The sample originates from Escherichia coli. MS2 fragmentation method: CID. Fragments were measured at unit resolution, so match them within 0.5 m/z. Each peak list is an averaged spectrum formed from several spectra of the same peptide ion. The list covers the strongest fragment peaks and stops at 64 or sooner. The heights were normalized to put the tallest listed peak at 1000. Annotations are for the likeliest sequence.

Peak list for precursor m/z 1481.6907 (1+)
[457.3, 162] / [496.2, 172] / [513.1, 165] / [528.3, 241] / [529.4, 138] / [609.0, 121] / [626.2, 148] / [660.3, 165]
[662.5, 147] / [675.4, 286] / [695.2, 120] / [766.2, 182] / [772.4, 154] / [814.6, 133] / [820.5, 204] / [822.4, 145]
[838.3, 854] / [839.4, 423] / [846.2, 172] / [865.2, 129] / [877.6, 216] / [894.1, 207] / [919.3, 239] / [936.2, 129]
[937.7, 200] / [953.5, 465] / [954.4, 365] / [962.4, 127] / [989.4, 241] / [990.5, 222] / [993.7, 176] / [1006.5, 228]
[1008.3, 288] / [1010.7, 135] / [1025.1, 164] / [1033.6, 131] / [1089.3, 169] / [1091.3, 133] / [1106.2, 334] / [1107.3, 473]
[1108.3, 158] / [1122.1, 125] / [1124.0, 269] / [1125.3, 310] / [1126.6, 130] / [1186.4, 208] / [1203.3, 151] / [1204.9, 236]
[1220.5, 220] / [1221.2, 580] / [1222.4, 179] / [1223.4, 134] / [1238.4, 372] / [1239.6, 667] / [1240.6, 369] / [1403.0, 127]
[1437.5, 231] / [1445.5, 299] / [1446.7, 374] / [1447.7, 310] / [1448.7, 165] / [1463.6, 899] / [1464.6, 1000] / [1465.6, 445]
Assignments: y(4) = 457.3, y(5) = 528.3, y(6) = 675.4, y(7) = 838.3, y(8) = 953.5, y(11) = 1239.6, b(11) = 1238.4, b(6)-H2O = 626.2, b(11)-H2O = 1220.5, prec-H2O = 1463.6, y(7) isotope = 839.4, y(11) isotope = 1240.6
Possible peptides:
  LENGDDYFAVNPK (0.99)
PTMs: none; Chemical formula: C66H96N16O23; Calculated monoisotopic mass: 1480.6834 Da; Share of listed intensity explained: 30%; Bond coverage: 7 of 12; Protein's organism: Escherichia coli; Order not shown by the fragments: L1-E2, N3-D5, V10-N11, P12-K13